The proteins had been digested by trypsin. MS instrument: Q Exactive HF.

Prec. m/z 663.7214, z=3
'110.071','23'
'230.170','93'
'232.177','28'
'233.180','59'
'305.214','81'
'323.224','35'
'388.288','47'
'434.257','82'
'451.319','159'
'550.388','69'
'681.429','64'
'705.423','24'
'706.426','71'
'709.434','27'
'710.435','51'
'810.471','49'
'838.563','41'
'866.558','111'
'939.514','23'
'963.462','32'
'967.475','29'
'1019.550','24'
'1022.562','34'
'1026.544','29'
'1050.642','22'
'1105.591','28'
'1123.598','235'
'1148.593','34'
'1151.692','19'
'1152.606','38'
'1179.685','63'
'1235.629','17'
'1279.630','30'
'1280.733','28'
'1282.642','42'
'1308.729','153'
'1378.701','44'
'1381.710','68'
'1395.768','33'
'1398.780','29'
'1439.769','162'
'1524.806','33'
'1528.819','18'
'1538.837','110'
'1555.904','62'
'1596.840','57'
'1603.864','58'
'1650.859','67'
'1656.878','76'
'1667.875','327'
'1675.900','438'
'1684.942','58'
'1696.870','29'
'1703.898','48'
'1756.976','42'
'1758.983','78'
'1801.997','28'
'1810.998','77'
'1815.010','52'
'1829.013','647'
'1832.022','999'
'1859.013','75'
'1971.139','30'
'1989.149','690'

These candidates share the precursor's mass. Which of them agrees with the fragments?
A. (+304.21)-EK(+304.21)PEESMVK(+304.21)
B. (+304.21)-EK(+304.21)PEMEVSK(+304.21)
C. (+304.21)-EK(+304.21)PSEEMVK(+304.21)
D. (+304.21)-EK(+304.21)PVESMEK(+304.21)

C
Number of matched b and y ions: 11 for A, 7 for B, 15 for C and 7 for D.

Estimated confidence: 0.99
Identified fragments: 451.319 -> y(1), 550.388 -> y(2), 681.429 -> y(3), 810.471 -> y(4), 939.514 -> y(5), 1026.544 -> y(6), 1123.598 -> y(7), 1555.904 -> y(8), 434.257 -> b(1), 866.558 -> b(2), 1050.642 -> b(4), 1179.685 -> b(5), 1308.729 -> b(6), 1439.769 -> b(7), 1538.837 -> b(8), 1105.591 -> y(7)-H2O, 838.563 -> a(2), 1151.692 -> a(5), 1280.733 -> a(6), 1989.149 -> precursor, 305.214 -> tag ion